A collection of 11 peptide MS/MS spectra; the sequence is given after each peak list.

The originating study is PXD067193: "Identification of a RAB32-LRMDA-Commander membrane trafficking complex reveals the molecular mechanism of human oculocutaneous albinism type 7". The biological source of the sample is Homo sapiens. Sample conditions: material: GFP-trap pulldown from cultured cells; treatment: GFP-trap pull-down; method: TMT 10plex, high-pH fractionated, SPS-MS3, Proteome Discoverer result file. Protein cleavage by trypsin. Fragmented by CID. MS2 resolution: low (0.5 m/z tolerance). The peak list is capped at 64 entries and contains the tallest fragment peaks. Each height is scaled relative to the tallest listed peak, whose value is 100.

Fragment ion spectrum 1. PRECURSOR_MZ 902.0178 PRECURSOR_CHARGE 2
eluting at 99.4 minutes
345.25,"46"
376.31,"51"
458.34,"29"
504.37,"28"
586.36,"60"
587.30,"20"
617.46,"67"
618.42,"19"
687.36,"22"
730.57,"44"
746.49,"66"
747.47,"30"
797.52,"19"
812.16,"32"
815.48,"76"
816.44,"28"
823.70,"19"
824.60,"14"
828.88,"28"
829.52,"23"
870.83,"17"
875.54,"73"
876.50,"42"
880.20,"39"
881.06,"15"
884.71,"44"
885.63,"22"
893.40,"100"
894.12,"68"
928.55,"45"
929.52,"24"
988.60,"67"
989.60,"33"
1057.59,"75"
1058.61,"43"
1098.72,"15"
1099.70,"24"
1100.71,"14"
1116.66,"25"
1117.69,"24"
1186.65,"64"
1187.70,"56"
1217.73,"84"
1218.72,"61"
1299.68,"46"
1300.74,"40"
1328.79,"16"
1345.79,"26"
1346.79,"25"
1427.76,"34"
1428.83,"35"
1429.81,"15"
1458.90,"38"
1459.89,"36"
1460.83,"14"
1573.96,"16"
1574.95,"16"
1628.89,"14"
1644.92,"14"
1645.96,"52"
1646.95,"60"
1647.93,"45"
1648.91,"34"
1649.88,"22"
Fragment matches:
  376.31 y1 +K[TMT6plex]
  504.37 y2 +Q
  617.46 y3 +L
  746.49 y4 +E
  875.54 y5 +E
  988.60 y6 +L
  1116.66 y7 +Q
  1217.73 y8 +T
  1345.79 y9 +Q
  1458.90 y10 +L
  345.25 b1 +[TMT6plex]-D
  458.34 b2 +L
  586.36 b3 +Q
  687.36 b4 +T
  815.48 b5 +Q
  928.55 b6 +L
  1057.59 b7 +E
  1186.65 b8 +E
  1299.68 b9 +L
  1427.76 b10 +Q
  1098.72 y7-H2O
  1099.70 y7-NH3
  1328.79 y9-NH3
  797.52 b5-H2O
  893.40 precursor-H2O^2
  587.30 b3 M+1
  618.42 y3 M+1
  747.47 y4 M+1
  816.44 b5 M+1
  876.50 y5 M+1
  929.52 b6 M+1
  989.60 y6 M+1
  1058.61 b7 M+1
  1100.71 y7-NH3 M+1
  1187.70 b8 M+1
  1218.72 y8 M+1
  1300.74 b9 M+1
  1346.79 y9 M+1
  1428.83 b10 M+1
  1459.89 y10 M+1
Proposed peptides: {"[TMT6plex]-DLQTQLEELQK[TMT6plex]": 0.99}
Explained intensity: 71%
Organism: Homo sapiens

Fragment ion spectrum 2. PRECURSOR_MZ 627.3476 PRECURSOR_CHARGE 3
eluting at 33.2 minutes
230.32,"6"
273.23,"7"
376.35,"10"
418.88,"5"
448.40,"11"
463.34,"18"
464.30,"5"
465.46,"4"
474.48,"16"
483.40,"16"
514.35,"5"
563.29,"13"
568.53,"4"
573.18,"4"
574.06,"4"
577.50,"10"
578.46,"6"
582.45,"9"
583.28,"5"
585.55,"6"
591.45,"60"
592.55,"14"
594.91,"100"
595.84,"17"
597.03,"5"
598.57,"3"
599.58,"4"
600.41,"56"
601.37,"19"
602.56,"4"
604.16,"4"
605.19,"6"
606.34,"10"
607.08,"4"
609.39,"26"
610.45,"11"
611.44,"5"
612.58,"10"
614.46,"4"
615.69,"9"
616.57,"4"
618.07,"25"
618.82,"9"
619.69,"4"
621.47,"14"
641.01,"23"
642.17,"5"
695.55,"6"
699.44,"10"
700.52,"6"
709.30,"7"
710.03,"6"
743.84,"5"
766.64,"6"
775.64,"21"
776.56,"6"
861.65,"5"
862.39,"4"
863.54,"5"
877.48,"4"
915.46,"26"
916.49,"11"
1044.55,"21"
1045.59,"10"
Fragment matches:
  376.35 y1 +K[TMT6plex]
  463.34 y2 +S
  600.41 y3 +H
  699.44 y4 +V
  418.88 y5^2 +H
  483.40 y6^2 +E
  775.64 y12^2
  915.46 b7
  1044.55 b8 +E
  591.45 b9^2 +H
  641.01 b10^2 +V
  709.30 b11^2 +H
  474.48 y6-H2O^2
  614.46 a4
  582.45 b9-H2O^2 or y3-H2O
  621.47 precursor-H2O^3
  464.30 y2 M+1
  601.37 y3 M+1
  916.49 b7 M+1
  1045.59 b8 M+1
Proposed peptides: {"[TMT6plex]-TPLTSADEHVHSK[TMT6plex]": 0.99}
Explained intensity: 46%
Organism: Homo sapiens

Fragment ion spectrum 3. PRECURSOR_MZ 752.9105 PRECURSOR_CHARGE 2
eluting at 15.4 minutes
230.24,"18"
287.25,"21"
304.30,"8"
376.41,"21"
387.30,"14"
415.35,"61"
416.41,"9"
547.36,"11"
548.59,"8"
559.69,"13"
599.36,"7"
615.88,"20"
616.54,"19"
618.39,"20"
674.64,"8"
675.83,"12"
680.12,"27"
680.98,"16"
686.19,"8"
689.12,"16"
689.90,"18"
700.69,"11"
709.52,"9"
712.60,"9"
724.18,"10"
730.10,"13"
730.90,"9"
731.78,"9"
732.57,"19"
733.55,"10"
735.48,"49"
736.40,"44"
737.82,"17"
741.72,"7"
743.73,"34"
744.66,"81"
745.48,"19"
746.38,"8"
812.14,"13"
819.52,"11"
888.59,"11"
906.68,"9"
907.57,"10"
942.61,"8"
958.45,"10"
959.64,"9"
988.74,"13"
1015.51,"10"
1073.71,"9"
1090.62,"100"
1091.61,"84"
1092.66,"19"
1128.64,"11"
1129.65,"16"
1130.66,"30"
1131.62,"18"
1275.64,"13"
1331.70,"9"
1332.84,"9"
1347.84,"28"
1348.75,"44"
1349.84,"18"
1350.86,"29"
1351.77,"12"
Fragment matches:
  376.41 y1 +K[TMT6plex]
  547.36 y3 +GN
  618.39 y4 +A
  732.57 y5 +N
  819.52 y6 +S
  906.68 y7 +S
  1090.62 y9 +PS
  287.25 b1 +[TMT6plex]-G
  415.35 b2 +Q
  599.36 b4 +PS
  958.45 b8
  1015.51 b9 +G
  1129.65 b10 +N
  387.30 a2
  743.73 precursor-H2O^2
  416.41 b2 M+1
  733.55 y5 M+1
  1091.61 y9 M+1
Proposed peptides: {"[TMT6plex]-GQPSSSNAGNK[TMT6plex]": 0.99}
Explained intensity: 37%
Organism: Homo sapiens

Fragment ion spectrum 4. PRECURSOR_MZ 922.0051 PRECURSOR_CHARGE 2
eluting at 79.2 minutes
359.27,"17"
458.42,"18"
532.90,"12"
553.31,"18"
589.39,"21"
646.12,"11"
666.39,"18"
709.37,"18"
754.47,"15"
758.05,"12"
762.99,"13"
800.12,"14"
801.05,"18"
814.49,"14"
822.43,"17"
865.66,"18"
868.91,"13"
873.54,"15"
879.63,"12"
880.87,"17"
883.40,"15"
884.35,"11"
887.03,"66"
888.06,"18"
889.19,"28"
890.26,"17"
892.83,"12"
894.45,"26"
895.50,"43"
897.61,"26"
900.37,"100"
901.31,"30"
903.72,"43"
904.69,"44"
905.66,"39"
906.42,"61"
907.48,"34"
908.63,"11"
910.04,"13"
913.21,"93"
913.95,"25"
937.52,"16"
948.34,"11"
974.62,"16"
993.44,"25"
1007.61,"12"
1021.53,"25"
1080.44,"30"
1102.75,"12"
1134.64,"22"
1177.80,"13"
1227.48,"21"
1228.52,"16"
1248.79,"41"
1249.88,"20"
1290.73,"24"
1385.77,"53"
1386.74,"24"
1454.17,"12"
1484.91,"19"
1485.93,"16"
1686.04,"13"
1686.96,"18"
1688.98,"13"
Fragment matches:
  553.31 y4
  666.39 y5 +L
  907.48 y7 +QL
  1021.53 y8 +N
  1134.64 y9 +L
  1248.79 y10 +N
  1385.77 y11 +H
  1484.91 y12 +V
  359.27 b1 +[TMT6plex]-E
  458.42 b2 +V
  709.37 b4 +HN
  822.43 b5 +L
  532.90 b7^2 +NQ
  1177.80 b8 +L
  589.39 b8^2
  1290.73 b9 +L
  646.12 b9^2
  913.21 precursor-H2O^2
  908.63 y7 M+1
  1249.88 y10 M+1
  1386.74 y11 M+1
  1485.93 y12 M+1
Proposed peptides: {"[TMT6plex]-EVHNLNQLLYSQR": 0.99}
Explained intensity: 35%
Organism: Homo sapiens

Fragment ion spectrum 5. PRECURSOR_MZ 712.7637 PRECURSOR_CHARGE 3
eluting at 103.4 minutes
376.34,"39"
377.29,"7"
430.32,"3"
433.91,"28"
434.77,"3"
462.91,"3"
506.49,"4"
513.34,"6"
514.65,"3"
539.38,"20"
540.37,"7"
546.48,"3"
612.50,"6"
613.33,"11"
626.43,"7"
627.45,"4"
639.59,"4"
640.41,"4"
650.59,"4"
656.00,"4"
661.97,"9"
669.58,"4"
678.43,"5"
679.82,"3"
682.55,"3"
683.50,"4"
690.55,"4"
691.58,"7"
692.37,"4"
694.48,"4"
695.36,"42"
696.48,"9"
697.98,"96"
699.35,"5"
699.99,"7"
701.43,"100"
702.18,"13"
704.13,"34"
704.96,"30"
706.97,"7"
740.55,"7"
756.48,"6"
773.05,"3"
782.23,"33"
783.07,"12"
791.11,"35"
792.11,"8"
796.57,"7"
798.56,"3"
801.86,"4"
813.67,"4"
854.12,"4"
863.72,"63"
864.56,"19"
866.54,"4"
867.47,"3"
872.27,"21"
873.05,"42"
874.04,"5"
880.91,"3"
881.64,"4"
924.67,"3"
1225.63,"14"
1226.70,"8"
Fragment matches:
  376.34 y1 +K[TMT6plex]
  513.34 y2 +H
  796.57 y5 +GIL
  854.12 y14^2
  430.32 b2 +[TMT6plex]-SL
  924.67 b7
  506.49 b8^2 +S
  661.97 b11-H2O^2
  872.27 b15-H2O^2
  377.29 y1 M+1
Proposed peptides: {"[TMT6plex]-SLPVQGLSETVGILHK[TMT6plex]": 0.90}
Explained intensity: 12%
Organism: Homo sapiens

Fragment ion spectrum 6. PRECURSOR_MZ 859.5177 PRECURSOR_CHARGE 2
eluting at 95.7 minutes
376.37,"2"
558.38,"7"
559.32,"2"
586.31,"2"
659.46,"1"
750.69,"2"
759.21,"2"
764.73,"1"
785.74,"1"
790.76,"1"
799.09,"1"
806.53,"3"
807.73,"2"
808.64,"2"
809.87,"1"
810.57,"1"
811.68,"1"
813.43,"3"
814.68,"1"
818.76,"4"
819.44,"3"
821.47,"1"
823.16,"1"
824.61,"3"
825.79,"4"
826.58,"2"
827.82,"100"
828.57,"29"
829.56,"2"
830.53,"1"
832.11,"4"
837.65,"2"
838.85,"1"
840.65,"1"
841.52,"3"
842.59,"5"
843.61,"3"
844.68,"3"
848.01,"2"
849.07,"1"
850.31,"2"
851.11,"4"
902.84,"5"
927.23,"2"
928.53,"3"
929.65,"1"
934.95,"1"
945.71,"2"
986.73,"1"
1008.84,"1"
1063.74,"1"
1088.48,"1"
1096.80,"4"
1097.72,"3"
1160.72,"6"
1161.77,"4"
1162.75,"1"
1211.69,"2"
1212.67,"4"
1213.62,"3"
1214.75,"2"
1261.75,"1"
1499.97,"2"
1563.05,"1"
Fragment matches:
  376.37 y1 +K[TMT6plex]
  1160.72 y8
  558.38 b3 +[TMT6plex]-SLQ
  841.52 b6 +PSV
  824.61 b6-NH3
  1212.67 b9-NH3
  813.43 a6
  559.32 b3 M+1
  1161.77 y8 M+1
  1213.62 b9-NH3 M+1
Proposed peptides: {"[TMT6plex]-SLQPSVLM[Oxidation]QLK[TMT6plex]": 0.90}
Explained intensity: 14%
Organism: Homo sapiens

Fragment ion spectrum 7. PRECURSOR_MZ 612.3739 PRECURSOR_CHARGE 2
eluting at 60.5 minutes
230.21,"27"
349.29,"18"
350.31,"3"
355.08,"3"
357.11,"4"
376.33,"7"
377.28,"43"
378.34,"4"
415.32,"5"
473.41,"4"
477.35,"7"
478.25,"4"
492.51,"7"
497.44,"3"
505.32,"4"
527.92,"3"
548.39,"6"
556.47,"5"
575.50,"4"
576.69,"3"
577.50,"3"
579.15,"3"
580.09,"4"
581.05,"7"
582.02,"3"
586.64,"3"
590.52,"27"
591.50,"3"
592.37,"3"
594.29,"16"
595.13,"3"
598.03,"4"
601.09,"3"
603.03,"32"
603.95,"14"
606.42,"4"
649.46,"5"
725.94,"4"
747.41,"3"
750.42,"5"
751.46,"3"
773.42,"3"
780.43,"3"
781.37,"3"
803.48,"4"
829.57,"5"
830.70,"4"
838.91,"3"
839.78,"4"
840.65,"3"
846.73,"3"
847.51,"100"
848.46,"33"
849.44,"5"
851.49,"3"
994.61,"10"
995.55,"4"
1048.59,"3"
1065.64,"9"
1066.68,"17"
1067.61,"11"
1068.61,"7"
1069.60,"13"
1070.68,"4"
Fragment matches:
  376.33 y1 +K[TMT6plex]
  477.35 y2 +T
  548.39 y3 +A
  649.46 y4 +T
  750.42 y5 +T
  847.51 y6 +P
  377.28 b1 +[TMT6plex]-F
  575.50 b3 +PT
  747.41 b5 +TA
  829.57 y6-H2O
  349.29 a1
  603.03 precursor-H2O^2
  378.34 b1 M+1
  751.46 y5 M+1
Proposed peptides: {"[TMT6plex]-FPTTATK[TMT6plex]": 0.99}
Explained intensity: 43%
Organism: Homo sapiens

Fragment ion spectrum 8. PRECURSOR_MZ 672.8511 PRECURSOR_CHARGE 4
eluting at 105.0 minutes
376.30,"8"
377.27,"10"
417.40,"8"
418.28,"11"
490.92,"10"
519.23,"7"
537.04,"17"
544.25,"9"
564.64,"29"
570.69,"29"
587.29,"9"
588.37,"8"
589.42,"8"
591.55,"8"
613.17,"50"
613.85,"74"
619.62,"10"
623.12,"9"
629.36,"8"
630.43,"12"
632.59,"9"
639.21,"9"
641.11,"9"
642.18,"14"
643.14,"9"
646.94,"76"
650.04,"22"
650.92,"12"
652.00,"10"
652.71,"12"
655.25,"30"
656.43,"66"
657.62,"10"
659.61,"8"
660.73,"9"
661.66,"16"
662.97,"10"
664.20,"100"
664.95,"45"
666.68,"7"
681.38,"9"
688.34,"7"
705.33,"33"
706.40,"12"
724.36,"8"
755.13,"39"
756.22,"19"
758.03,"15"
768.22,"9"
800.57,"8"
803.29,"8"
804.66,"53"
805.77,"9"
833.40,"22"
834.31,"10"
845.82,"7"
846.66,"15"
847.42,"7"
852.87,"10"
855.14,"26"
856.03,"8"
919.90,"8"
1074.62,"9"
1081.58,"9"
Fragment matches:
  418.28 y3 +ENR
  519.23 y4 +T
  705.33 y6 +GE
  833.40 y7 +Q
  417.40 y7^2
  490.92 y8^2 +F
  1081.58 y9 +T
  650.04 b9^2
  755.13 b11^2 +PL
  804.66 b12^2 +V
  855.14 b13^2 +T
  688.34 y6-NH3
  706.40 y6 M+1
  834.31 y7 M+1
Proposed peptides: {"[TMT6plex]-QLHEFAITEPLVTFQGETENR": 0.90}
Explained intensity: 23%
Organism: Homo sapiens

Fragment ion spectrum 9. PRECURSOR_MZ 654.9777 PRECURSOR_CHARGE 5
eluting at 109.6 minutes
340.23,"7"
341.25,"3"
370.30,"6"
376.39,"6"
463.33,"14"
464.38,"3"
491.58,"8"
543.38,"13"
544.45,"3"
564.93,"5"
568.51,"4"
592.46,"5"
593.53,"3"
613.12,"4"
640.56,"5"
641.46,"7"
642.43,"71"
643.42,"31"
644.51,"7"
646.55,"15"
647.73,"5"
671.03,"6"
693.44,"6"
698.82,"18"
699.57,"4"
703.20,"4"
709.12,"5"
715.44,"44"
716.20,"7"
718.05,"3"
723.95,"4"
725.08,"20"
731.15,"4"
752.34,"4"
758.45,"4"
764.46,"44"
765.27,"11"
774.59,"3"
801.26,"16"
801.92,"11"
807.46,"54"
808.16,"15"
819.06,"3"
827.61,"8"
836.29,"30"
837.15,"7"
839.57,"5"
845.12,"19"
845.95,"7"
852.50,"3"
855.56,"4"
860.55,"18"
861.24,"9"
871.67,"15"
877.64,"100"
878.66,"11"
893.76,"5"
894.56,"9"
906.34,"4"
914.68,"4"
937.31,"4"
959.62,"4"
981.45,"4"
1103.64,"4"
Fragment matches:
  376.39 y1 +K[TMT6plex]
  463.33 y2 +S
  592.46 y3 +E
  693.44 y4 +T
  1103.64 y8
  836.29 y11^2 +PLK[TMT6plex]
  715.44 y15^3
  764.46 y16^3 +F
  807.46 y17^3 +E
  845.12 y18^3 +L
  877.64 y19^3 +P
  543.38 b3 +[TMT6plex]-LEA
  642.43 b4 +V
  852.50 b6 +PL
  981.45 b7 +E
  860.55 b19^3
  801.26 b12^2 or y17-H2O^3
  464.38 y2 M+1
  544.45 b3 M+1
  643.42 b4 M+1
Proposed peptides: {"[TMT6plex]-LEAVPLEFGDYHPLK[TMT6plex]PITVTESK[TMT6plex]": 0.99}
Explained intensity: 62%
Organism: Homo sapiens

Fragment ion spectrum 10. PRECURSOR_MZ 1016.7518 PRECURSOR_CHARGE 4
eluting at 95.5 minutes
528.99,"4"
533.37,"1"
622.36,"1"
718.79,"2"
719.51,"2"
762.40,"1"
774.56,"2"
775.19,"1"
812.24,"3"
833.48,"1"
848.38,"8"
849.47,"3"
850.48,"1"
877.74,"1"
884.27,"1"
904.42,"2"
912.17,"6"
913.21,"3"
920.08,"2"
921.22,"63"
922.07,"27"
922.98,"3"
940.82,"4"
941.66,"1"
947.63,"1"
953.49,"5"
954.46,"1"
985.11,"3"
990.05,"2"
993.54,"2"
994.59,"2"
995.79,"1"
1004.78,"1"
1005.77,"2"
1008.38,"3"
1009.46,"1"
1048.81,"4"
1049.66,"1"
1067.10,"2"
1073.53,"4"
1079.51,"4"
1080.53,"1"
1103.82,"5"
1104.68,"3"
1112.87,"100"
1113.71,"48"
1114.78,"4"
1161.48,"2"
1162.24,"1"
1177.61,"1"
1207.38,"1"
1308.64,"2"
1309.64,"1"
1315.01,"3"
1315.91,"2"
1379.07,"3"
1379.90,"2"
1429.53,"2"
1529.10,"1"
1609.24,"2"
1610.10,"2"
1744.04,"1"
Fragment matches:
  848.38 y7
  1008.38 y8 +C[Carbamidomethyl]
  1079.51 y9 +A
  1308.64 y11 +TQ
  921.22 y16^2
  985.11 y17^2 +Q
  528.99 b8^2
  812.24 b14^2
  940.82 b17^2 +GSL
  1048.81 b19^2 +ES
  1112.87 b20^2 +Q
  849.47 y7 M+1
  1009.46 y8 M+1
  1080.53 y9 M+1
  1309.64 y11 M+1
Proposed peptides: {"[TMT6plex]-AFPQLGGRPGPEGEGSLESQPPPLQTQAC[Carbamidomethyl]PESSC[Carbamidomethyl]LR": 0.90}
Explained intensity: 55%
Organism: Homo sapiens

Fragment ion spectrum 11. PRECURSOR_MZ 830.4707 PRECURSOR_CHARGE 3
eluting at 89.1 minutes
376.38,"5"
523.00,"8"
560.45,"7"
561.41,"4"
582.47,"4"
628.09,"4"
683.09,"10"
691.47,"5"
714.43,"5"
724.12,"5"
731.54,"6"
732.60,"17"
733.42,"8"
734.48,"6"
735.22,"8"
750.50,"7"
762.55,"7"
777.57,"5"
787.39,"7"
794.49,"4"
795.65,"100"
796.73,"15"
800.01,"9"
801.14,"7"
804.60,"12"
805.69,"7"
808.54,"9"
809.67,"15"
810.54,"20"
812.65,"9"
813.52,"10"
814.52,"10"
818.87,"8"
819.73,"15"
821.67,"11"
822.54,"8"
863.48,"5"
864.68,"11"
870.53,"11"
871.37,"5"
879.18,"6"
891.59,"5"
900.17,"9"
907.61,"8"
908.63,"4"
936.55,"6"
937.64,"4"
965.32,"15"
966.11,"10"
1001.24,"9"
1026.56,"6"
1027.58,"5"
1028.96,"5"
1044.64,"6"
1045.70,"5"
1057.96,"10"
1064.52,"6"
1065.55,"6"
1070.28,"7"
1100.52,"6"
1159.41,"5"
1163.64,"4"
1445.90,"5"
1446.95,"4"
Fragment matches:
  376.38 y1 +K[TMT6plex]
  560.45 y3 +AL
  691.47 y4 +M
  762.55 y5 +A
  891.59 y6 +E
  1445.90 y12
  808.54 b5
  907.61 b6 +V
  628.09 b9^2 +HPI
  800.01 b13^2
  864.68 b14^2 +E
  900.17 b15^2 +A
  1001.24 b17^2 +MA
  1026.56 b7-H2O
  1057.96 b18^2 or y18-H2O^2
  908.63 b6 M+1
  1446.95 y12 M+1
Proposed peptides: {"[TMT6plex]-QALHEVHPISSGLEAMALK[TMT6plex]": 0.99}
Explained intensity: 20%
Organism: Homo sapiens